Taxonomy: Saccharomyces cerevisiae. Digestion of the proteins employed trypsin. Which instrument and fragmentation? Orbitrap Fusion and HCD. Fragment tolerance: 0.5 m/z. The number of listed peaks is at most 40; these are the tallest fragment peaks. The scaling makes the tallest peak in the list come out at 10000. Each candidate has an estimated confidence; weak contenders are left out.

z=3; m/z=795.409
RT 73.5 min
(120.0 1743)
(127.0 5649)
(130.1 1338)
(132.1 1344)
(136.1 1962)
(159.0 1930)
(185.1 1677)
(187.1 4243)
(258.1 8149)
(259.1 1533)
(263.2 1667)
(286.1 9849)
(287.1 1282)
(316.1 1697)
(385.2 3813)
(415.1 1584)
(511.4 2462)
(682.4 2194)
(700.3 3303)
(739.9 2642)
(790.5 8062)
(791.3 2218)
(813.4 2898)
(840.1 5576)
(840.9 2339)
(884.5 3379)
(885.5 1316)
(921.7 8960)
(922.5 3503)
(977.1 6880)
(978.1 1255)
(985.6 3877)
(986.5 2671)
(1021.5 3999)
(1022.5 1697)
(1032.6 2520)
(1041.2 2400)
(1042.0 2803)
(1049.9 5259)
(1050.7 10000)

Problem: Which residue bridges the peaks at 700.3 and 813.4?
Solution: With a residue mass of 113.1, leucine or isoleucine (L/I) matches the gap of 113.1.

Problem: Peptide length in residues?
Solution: Its length is 20 residues.

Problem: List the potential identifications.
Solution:
1. VWEQYVTDTLQHALSLDSLR(+10) (confidence 99%)

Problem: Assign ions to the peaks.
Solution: Imm-Y (136.1); Imm-W (159.0); y1 (185.1); a2 (258.1); b2 (286.1); y3 (385.2); b3 (415.1); y9++ or b8++ (511.4); b11++ or y12++ (682.4); y6 (700.3); y13++ (739.9); y14++ (790.5); y7 (813.4); y15++ (840.1); y8 (884.5); y8 M+1 (885.5); y16++ (921.7); y17++ (985.6); y9 (1021.5); y9 M+1 (1022.5); y18-H2O++ (1041.2); y18++ (1049.9)

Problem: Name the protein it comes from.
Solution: Aminopeptidase 2, mitochondrial (APE2, P32454), residues 439 to 458.

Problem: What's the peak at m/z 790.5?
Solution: The ion y14++ accounts for m/z 790.5: the last 14 residues (TDTLQHALSLDSLR), charge 2+.